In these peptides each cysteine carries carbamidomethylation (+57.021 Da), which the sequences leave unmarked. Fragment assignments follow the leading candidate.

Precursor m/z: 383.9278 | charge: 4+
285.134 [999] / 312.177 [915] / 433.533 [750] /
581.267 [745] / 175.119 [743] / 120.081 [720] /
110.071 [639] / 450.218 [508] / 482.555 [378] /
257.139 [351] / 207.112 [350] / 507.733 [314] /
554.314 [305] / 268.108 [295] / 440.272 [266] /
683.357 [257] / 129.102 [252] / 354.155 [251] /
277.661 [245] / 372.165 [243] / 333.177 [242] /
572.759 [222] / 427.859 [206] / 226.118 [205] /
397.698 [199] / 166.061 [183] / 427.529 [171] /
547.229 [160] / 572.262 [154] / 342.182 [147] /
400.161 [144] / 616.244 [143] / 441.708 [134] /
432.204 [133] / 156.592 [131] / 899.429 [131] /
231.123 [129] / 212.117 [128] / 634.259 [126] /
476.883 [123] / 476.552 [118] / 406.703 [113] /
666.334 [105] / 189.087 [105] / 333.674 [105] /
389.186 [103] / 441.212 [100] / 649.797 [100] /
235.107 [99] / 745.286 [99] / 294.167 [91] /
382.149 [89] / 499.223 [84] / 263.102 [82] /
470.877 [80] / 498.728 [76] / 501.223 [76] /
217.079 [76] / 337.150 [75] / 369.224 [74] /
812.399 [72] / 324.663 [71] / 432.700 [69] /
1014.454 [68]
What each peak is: y1 +R (175.119), y2 +H (312.177), y2^2 (156.592), y3 +K (440.272), y4 +N (554.314), y4^2 (277.661), y5 +E (683.357), y5^2 (342.182), y6 +E (812.399), y6^2 (406.703), y7 +S (899.429), y7^2 (450.218), y8 +D (1014.454), y8^2 (507.733), y9^2 +F (581.267), y10^2 +H (649.797), y10^3 (433.533), y11^3 +F (482.555), b2 +SF (235.107), b3 +H (372.165), b5 +FD (634.259), y2-H2O (294.167), y5-NH3 (666.334), y5-H2O^2 (333.177), y6-H2O^2 (397.698), y7-H2O^2 (441.212), y7-NH3^2 (441.708), y8-H2O^2 (498.728), y8-NH3^2 (499.223), y9-H2O^2 (572.262), y9-NH3^2 (572.759), b3-H2O (354.155), b4-H2O (501.223), b5-H2O (616.244), a2 (207.112), SE-CO internal (189.087), SE internal (217.079), FH-CO internal (257.139), FD internal (263.102), FH internal (285.134), HFD internal (400.161), FHF internal (432.204), FHFD internal (547.229), Imm-H (110.071), Imm-F (120.081)
Candidate sequences:
1. SFHFDSEENKHR	99%
Mods: none; Chemical formula: C66H93N21O22; Calculated monoisotopic mass: 1531.6804 Da; Precursor error: +1.1 ppm; Source protein: Transmembrane 4 L6 family member 20 (TM4SF20, Q53R12); Location: 174-185; Order not shown by the fragments: none

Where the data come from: Source organism: Homo sapiens. The technique used to fragment the peptides was HCD.